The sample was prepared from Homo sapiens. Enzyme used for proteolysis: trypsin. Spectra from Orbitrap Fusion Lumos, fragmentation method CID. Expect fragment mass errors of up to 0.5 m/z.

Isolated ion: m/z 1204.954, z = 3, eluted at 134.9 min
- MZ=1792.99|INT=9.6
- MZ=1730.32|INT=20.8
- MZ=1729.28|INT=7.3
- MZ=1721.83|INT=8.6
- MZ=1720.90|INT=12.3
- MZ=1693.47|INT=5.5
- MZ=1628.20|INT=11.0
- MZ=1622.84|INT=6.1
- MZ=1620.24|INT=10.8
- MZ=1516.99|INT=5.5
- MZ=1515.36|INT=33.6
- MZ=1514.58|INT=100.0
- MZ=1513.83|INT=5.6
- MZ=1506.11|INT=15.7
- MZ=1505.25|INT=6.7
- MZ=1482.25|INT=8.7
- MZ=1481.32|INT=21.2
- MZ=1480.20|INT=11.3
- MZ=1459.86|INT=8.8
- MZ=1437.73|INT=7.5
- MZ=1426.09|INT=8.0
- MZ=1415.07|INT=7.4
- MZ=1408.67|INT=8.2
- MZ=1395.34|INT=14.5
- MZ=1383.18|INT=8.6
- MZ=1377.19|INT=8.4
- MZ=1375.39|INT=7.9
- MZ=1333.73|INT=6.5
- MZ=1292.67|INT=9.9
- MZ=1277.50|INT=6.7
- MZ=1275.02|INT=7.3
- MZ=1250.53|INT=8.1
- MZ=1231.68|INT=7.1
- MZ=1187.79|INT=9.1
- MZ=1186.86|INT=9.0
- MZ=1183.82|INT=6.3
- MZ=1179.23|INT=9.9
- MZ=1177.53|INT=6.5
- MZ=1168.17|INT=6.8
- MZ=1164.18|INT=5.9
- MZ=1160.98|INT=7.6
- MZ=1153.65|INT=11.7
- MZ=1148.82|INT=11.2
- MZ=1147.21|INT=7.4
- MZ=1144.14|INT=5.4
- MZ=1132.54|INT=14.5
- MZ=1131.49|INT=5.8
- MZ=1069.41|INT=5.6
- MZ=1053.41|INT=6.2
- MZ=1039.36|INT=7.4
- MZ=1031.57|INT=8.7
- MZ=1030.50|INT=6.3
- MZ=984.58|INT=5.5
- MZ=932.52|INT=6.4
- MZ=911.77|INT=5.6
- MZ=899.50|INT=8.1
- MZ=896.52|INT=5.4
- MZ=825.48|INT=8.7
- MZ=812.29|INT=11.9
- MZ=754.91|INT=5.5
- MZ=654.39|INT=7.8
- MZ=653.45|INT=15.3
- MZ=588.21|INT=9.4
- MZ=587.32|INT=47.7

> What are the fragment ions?
653.45 = y3; 825.48 = y5; 1720.90 = y10; 896.52 = y11++; 1053.41 = y14++; 1292.67 = y18++; 1513.83 = y22++; 1628.20 = y24++; 587.32 = b3; 899.50 = b6; 1030.50 = b7; 1131.49 = b8; 1622.84 = b12; 812.29 = b12++; 911.77 = b14++; 588.21 = b3 13C; 654.39 = y3 13C; 1721.83 = y10 13C

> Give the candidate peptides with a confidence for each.
(tmt)-ELDPTNMTYITNQAAVYFEK(tmt)GDYNK(tmt)
Reliability: 99%

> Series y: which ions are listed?
y3, y5, y10, y11, y14, y18, y22 and y24.

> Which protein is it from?
Stress-induced-phosphoprotein 1 (STIP1, P31948), residues 253 to 277.